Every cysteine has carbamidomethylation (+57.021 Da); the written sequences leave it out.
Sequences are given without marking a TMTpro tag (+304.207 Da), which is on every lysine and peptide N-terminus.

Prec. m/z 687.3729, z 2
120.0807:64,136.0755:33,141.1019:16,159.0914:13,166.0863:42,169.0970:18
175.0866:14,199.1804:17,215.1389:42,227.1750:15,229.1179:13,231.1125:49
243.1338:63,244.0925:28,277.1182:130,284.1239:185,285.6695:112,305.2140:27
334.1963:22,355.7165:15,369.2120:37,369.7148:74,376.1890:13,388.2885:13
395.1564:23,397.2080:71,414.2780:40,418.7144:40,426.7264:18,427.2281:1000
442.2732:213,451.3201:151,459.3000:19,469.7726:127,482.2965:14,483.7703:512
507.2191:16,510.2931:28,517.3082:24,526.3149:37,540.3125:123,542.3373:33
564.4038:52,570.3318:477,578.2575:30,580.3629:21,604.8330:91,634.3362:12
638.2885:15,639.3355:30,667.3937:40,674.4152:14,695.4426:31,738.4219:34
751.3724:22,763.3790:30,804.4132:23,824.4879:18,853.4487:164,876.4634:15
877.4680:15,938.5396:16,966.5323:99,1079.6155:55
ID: HQPADLLEF
Probability: 99%
Modifications: only the fixed ones
Calculated mass: 1372.7312 Da
Bonds covered: 7 of 8
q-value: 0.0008
Protein match: cAMP-dependent protein kinase type II-beta regulatory subunit (Prkar2b, P31324)
Location: 23-31
Species: Mus musculus
Observed mass: 1372.731 Da
Stretches of unproven order: P3-A4
Annotated peaks: Imm-F at 120.0807, int(PA-CO) at 141.1019, y(1)+ at 166.0863, int(PA) at 169.0970, int(LL-CO) at 199.1804, int(LE-CO) at 215.1389, int(LL) at 227.1750, int(DL) at 229.1179, int(LE) at 243.1338, y(2)-H2O+ at 277.1182, int(PAD) at 284.1239, tag ion at 305.2140, b(4)++ at 369.7148, int(PADL) at 397.2080, a(1)+ at 414.2780, b(5)-NH3++ at 418.7144, b(5)++ at 427.2281, b(1)+ at 442.2732, b(6)++ at 483.7703, int(PADLL) at 510.2931, b(7)++ at 540.3125, a(2)+ at 542.3373, b(2)+ at 570.3318, b(8)++ at 604.8330, int(PADLLE) at 639.3355, b(4)+ at 738.4219, y(7)+ at 804.4132, b(5)+ at 853.4487, a(6)+ at 938.5396, b(6)+ at 966.5323, b(7)+ at 1079.6155

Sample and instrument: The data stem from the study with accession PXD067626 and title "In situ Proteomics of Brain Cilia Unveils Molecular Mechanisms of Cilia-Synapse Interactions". In terms of species, the sample is from Mus musculus. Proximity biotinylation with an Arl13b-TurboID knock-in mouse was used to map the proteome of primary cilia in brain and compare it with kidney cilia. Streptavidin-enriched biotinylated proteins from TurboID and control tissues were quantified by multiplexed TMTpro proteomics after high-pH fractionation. The sample: extract: streptavidin-enriched biotinylated proteins; fraction: fraction 3. Digested with trypsin. Precursors were fragmented using HCD.